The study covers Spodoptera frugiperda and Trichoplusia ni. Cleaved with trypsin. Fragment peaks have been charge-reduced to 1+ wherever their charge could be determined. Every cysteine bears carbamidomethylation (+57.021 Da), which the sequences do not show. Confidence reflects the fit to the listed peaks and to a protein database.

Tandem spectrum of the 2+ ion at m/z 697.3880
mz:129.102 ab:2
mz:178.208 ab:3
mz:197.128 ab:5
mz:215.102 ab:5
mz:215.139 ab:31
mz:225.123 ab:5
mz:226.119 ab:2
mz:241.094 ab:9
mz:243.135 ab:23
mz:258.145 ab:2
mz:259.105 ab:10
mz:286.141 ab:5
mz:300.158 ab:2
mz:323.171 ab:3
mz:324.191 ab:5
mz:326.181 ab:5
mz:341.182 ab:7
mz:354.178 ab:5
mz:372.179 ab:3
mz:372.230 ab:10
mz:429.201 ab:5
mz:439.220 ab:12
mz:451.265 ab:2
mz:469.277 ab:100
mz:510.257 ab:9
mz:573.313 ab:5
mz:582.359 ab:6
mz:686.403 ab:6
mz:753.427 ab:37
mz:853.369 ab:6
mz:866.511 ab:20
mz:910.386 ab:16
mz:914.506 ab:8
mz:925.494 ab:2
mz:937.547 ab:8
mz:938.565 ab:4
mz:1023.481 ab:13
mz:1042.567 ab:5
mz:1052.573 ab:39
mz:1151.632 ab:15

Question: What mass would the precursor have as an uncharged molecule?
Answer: Result 1392.761 Da; calc: (m/z − 1.00728) × 2.

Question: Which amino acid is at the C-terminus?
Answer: K, lysine.

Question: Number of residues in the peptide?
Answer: Number of residues: 13.

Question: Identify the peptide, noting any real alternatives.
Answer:
#1 ELVDALGNLPPQK, secure, 99%

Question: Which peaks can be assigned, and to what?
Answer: 129.102 = y1-H2O; 215.102 = internal VD; 215.139 = a2; 225.123 = b2-H2O; 226.119 = internal PQ; 243.135 = b2; 258.145 = y2-NH3; 286.141 = internal VDA; 300.158 = internal DAL; 323.171 = internal PPQ; 324.191 = b3-H2O; 372.230 = y3; 439.220 = b4-H2O; 451.265 = y4-H2O; 469.277 = y4; 510.257 = b5-H2O; 582.359 = y5; 753.427 = y7; 866.511 = y8; 925.494 = b9; 937.547 = y9; 1052.573 = y10; 1151.632 = y11